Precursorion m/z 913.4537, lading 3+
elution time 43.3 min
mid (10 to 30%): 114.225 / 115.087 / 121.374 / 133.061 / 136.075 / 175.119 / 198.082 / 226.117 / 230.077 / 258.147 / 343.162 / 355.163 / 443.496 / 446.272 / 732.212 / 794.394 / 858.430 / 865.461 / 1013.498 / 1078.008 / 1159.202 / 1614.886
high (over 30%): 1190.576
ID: SGLTPQEYFFHAMGGREGLVDTAVR (prob. 0.90)
Molecular formula: C121H184N34O37S
Error: +4.0 ppm
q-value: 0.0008
Residues the ladder does not order: S1-L3, P5-Q6, Y8-F9, F10-D21, T22-V24
Identified fragments:
mz,ion
136.075,immonium Y
175.119,y1
226.117,internal PQ
258.147,b3
355.163,internal PQE
446.272,y4
858.430,y16(2+)
1013.498,y18(2+)
1078.008,y19(2+)
1190.576,y21(2+)

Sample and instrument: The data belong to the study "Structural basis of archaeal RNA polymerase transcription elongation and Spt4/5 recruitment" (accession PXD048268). The specimen is from Pyrococcus furiosus. Experimental condition: material: His-tag affinity eluate from cell lysate; genotype: His-tagged rpoD (RNA polymerase subunit D); treatment: pulldown bait: His-tagged RNA polymerase; time: 12 hours growth; medium: half-strength SME with yeast extract, peptone, pyruvate; setting: 95 °C, anaerobic. Digestion was done with trypsin. Analysis was carried out on Q Exactive HF.